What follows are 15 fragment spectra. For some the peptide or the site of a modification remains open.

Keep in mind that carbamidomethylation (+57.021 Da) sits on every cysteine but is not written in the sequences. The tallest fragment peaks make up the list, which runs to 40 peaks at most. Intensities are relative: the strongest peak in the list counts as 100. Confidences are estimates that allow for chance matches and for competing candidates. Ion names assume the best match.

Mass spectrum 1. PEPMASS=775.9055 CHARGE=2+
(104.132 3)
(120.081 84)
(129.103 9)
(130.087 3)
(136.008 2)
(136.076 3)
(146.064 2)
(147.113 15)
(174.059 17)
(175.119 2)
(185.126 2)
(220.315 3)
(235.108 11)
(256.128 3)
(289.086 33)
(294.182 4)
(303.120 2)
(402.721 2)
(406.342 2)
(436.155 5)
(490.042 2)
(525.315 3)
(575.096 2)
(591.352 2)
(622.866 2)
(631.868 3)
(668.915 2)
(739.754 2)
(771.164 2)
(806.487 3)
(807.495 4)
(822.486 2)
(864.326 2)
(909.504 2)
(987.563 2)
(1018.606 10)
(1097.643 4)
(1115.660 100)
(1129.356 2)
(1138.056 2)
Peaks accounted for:
147.11	y1
294.18	y2
591.35	y5
1018.61	y9
1115.66	y10
631.87	y11++
174.06	b1
289.09	b2
436.16	b3
129.10	y1-H2O
130.09	y1-NH3
1097.64	y10-H2O
622.87	y11-H2O++
146.06	a1
256.13	int. PGT
525.32	int. PGTLR
120.08	immonium F
Call: (+42.01)-MDFPGTLRPSLFK
Match confidence: 99%
Not ruled out: -
Calculated monoisotopic mass: 1549.7963 Da

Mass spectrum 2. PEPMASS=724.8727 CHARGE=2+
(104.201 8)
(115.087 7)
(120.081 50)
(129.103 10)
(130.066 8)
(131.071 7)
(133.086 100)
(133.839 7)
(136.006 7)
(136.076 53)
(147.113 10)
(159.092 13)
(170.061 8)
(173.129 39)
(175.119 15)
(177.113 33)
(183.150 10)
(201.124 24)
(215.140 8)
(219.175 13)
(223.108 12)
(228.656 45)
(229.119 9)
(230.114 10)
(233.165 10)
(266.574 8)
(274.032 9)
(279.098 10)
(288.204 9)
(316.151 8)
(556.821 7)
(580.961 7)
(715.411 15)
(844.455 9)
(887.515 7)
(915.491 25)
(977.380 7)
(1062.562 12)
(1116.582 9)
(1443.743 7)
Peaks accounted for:
175.12	y1
288.20	y2
715.41	y7
844.46	y8
915.49	y9
1062.56	y10
201.12	b2
316.15	b3
173.13	a2
120.08	immonium F
Call: SLDAFAEEVGAALR
Match confidence: 99%
Not ruled out: -
Calculated monoisotopic mass: 1447.7307 Da

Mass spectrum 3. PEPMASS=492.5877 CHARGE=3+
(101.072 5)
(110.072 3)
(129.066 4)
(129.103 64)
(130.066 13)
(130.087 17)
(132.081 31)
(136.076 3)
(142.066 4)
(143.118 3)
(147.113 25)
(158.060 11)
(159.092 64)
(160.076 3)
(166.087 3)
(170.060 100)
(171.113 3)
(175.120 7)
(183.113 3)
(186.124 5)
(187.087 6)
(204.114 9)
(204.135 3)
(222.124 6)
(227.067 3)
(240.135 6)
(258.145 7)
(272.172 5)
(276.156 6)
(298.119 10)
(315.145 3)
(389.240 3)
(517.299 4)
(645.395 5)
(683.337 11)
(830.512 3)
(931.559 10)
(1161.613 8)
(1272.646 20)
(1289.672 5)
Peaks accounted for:
147.11	y1
276.16	y2
389.24	y3
517.30	y4
645.40	y5
830.51	y7
931.56	y8
1161.61	y10
1289.67	y11
315.15	b2
129.10	y1-H2O
130.09	y1-NH3
258.15	y2-H2O
1272.65	y11-NH3
298.12	b2-NH3
186.12	int. GK
101.07	immonium Q
159.09	immonium W
Call: WQDDTGKKQLEK
Match confidence: 99%
Not ruled out: -
Calculated monoisotopic mass: 1474.7416 Da

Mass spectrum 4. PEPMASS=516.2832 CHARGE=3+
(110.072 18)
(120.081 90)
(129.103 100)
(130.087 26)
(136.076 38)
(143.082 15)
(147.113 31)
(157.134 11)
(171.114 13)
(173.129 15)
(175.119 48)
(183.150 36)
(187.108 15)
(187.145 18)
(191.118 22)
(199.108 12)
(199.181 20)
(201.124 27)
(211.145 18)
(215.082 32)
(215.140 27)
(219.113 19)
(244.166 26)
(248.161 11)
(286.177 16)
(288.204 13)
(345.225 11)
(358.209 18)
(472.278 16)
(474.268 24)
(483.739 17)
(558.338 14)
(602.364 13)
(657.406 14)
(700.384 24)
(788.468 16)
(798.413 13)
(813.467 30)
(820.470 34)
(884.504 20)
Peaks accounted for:
175.12	y1
345.23	y3
474.27	y4
602.36	y5
820.47	y7
798.41	b7
120.08	immonium F
Call: VRDINEAFKELGR
Match confidence: 99%
Not ruled out: -
Calculated monoisotopic mass: 1545.8263 Da

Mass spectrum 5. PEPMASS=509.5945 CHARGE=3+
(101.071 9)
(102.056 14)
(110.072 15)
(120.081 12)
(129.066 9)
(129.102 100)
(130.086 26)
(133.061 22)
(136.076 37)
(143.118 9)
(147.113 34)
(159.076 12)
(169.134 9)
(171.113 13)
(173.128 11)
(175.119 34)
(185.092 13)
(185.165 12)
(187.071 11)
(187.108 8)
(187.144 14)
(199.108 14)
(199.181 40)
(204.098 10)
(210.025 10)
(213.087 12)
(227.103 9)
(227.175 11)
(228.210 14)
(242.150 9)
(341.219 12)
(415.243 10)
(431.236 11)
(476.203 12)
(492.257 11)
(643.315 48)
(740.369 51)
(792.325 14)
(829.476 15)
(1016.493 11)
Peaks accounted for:
147.11	y1
829.48	y7
415.24	y7++
199.11	b2
129.10	y1-H2O
130.09	y1-NH3
171.11	a2
101.07	immonium Q
102.06	immonium E
Call: TPDASPEPKDQTLK
Match confidence: 60%
Not ruled out: -

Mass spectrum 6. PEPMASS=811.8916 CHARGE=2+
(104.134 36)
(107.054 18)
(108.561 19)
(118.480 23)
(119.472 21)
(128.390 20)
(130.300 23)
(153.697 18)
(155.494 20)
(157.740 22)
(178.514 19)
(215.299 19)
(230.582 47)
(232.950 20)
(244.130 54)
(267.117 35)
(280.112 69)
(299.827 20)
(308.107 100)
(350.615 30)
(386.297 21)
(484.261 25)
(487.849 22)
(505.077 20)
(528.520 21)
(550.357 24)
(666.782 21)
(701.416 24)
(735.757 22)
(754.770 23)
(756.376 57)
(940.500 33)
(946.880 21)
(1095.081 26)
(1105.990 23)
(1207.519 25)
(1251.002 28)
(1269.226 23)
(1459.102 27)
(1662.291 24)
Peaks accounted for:
756.38	y7
940.50	y9
308.11	b2
280.11	a2
Call: CFFDIAINNQPAGR
Match confidence: 60%
Not ruled out: -

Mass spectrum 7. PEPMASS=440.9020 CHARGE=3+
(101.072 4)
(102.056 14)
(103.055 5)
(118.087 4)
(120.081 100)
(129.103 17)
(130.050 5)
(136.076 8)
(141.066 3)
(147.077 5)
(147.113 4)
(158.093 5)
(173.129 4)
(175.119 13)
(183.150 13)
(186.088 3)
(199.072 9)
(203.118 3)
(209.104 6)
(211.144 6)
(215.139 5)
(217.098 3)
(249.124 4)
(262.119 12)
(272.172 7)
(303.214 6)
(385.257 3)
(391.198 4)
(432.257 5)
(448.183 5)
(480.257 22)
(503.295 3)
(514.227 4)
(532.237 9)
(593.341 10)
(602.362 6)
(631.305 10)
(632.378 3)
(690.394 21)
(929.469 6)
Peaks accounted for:
175.12	y1
480.26	y4
593.34	y5
690.39	y6
532.24	b6
631.31	b7
158.09	y1-NH3
514.23	b6-H2O
183.15	int. PL-CO
211.14	int. PL
120.08	immonium F
Call: KGDGSSVPLSFAR
Match confidence: 90%
Not ruled out: -
Calculated monoisotopic mass: 1319.6834 Da

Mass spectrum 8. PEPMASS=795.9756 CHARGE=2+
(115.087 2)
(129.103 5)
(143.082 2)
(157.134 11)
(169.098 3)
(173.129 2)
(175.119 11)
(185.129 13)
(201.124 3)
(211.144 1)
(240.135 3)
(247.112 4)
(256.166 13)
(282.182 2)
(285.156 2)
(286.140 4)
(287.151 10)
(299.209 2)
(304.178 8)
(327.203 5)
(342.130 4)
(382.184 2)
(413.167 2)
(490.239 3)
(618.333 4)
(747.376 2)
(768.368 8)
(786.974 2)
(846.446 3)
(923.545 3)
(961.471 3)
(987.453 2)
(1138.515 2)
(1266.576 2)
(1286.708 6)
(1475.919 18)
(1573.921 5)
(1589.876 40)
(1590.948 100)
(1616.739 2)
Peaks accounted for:
175.12	y1
923.55	y8
1475.92	y13
286.14	b3
382.18	y3-NH3
786.97	precursor-H2O++
1590.95	precursor
Call: DGLIIRKPVTVHSR
Match confidence: 90%
Not ruled out: -
Calculated monoisotopic mass: 1589.9366 Da

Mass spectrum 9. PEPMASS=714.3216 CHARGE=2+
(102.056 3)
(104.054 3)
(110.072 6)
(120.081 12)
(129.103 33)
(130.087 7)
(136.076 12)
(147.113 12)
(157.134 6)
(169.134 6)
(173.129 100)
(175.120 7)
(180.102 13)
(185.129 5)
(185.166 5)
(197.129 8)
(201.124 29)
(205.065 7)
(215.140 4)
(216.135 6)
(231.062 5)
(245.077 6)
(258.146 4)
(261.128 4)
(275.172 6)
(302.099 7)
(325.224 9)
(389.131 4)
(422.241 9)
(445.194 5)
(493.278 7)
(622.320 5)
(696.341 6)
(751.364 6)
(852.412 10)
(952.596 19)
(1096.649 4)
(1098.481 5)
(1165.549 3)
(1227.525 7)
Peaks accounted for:
147.11	y1
275.17	y2
422.24	y3
493.28	y4
622.32	y5
751.36	y6
852.41	y7
185.13	b2
129.10	y1-H2O
130.09	y1-NH3
258.15	y2-NH3
157.13	a2
102.06	immonium E
104.05	immonium M
120.08	immonium F
Call: AIEDM(+15.99)TEEAFQK
Match confidence: 99%
Not ruled out: -
Calculated monoisotopic mass: 1426.6286 Da

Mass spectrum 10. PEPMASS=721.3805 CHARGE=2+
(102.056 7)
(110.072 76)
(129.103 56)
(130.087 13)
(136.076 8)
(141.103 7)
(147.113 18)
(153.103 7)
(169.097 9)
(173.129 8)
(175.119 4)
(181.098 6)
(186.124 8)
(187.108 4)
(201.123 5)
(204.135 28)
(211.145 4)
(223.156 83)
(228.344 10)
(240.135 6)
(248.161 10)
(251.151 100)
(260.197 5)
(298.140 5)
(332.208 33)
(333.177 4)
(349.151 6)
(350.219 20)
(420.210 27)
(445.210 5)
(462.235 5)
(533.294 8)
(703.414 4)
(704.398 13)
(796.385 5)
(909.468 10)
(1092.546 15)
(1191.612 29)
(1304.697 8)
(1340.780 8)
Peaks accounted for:
147.11	y1
204.14	y2
333.18	y3
420.21	y4
533.29	y5
1092.55	y10
1191.61	y11
1304.70	y12
251.15	b2
350.22	b3
796.39	b7
909.47	b8
129.10	y1-H2O
130.09	y1-NH3
186.12	y2-H2O
187.11	y2-NH3
332.21	b3-H2O
223.16	a2
173.13	int. VT-CO
201.12	int. VT
102.06	immonium E
110.07	immonium H
Call: HLVTSEELISEGK
Match confidence: 99%
Not ruled out: -
Calculated monoisotopic mass: 1440.7460 Da

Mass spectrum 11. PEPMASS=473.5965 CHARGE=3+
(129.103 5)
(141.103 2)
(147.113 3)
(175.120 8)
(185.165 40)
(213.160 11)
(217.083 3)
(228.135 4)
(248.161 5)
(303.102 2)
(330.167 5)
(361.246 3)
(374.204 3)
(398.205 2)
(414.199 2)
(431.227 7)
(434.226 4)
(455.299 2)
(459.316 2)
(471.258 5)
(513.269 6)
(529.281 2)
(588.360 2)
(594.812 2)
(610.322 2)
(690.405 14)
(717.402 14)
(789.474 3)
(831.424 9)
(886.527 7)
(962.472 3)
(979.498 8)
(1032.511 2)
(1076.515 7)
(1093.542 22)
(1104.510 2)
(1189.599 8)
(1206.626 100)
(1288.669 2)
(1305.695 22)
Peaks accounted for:
175.12	y1
459.32	y3
588.36	y4
717.40	y5
979.50	y7
1093.54	y8
1206.63	y9
1305.70	y10
213.16	b2
831.42	b7
962.47	y7-NH3
1076.52	y8-NH3
1189.60	y9-NH3
594.81	y9-H2O++
1288.67	y10-NH3
185.17	a2
228.14	int. LN
Call: LVLNFDEEKRR
Match confidence: 99%
Not ruled out: -
Calculated monoisotopic mass: 1417.7678 Da

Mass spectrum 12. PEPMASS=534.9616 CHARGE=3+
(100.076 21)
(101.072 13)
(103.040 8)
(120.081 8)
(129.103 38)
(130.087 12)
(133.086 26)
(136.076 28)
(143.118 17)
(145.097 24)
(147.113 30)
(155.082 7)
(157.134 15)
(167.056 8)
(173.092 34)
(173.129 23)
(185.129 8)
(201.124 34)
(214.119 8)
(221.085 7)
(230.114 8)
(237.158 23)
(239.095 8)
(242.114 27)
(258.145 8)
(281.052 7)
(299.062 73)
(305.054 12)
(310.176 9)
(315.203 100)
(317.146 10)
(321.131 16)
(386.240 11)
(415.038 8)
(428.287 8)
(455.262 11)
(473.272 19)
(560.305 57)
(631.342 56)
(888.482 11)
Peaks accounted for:
147.11	y1
315.20	y3
386.24	y4
473.27	y5
560.31	y6
631.34	y7
888.48	y10
173.09	b2
129.10	y1-H2O
130.09	y1-NH3
201.12	y2-NH3
455.26	y5-H2O
155.08	b2-H2O
242.11	b3-H2O
145.10	a2
157.13	int. LA-CO
185.13	int. LA
230.11	int. TQ
258.15	int. SGL
317.15	int. TQS
101.07	immonium Q
Call: ATSLLTQSGLASSAPAK
Match confidence: 99%
Not ruled out: -
Calculated monoisotopic mass: 1601.8625 Da

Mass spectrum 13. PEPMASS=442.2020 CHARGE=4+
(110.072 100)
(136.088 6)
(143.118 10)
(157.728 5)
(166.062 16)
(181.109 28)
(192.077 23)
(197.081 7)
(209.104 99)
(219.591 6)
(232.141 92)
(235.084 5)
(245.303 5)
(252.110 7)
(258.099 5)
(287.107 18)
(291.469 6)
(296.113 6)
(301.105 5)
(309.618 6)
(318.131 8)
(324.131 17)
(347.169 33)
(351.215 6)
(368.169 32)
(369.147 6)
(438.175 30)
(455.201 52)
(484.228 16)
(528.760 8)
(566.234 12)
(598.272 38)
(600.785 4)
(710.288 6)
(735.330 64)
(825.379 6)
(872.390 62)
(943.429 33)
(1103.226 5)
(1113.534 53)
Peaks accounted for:
232.14	y2
347.17	y3
484.23	y4
598.27	y5
735.33	y6
368.17	y6++
872.39	y7
291.47	y7+++
943.43	y8
528.76	y9++
1113.53	y10
600.79	y11++
209.10	b2
324.13	b3
438.18	b4
219.59	b4++
566.23	b5
710.29	b7
318.13	b6-H2O++
181.11	a2
252.11	int. HN
110.07	immonium H
Call: AHDNQSGLAHHNHDGR
Match confidence: 99%
Not ruled out: -
Calculated monoisotopic mass: 1764.7789 Da

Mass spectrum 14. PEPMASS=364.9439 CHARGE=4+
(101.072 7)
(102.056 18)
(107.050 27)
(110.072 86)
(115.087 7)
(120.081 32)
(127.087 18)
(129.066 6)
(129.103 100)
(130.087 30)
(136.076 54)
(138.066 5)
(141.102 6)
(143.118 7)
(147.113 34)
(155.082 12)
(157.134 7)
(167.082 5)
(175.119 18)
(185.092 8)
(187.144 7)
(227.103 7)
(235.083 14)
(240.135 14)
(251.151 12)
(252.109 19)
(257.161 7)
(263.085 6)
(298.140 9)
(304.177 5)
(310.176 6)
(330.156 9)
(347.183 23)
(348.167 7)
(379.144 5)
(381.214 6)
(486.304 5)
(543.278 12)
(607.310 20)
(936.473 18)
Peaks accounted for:
147.11	y1
310.18	y2
381.21	y3
607.31	y5
257.16	b2
129.10	y1-H2O
130.09	y1-NH3
240.14	b2-NH3
298.14	int. PEA
101.07	immonium Q
102.06	immonium E
110.07	immonium H
136.08	immonium Y
Call: KQQTLNHPEAYK
Match confidence: 90%
Not ruled out: -
Calculated monoisotopic mass: 1455.7470 Da

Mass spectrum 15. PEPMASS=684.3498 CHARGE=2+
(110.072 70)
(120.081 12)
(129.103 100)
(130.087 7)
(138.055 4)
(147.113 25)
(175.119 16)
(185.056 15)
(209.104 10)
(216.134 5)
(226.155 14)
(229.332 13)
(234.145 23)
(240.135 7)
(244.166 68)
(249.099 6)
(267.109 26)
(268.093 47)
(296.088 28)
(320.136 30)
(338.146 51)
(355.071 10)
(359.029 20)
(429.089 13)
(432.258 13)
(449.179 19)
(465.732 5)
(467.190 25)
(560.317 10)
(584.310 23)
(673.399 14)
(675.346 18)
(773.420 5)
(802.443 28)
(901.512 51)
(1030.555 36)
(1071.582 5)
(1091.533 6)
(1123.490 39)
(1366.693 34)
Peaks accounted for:
147.11	y1
432.26	y3
560.32	y4
673.40	y5
802.44	y6
901.51	y7
1030.56	y8
584.31	y9++
338.15	b3
467.19	b4
129.10	y1-H2O
130.09	y1-NH3
320.14	b3-H2O
449.18	b4-H2O
675.35	precursor-H2O++
209.10	int. AH
249.10	int. HE-H2O
267.11	int. HE
110.07	immonium H
Call: EAHEVELQREK
Match confidence: 99%
Not ruled out: -
Calculated monoisotopic mass: 1366.6841 Da

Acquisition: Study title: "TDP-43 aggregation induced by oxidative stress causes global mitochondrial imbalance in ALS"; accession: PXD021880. The sample was obtained from Mus musculus. Proteolysis was carried out with trypsin. Instrument used: Q Exactive HF. Fragment m/z values are singly charged equivalents where a charge could be assigned, and as recorded otherwise.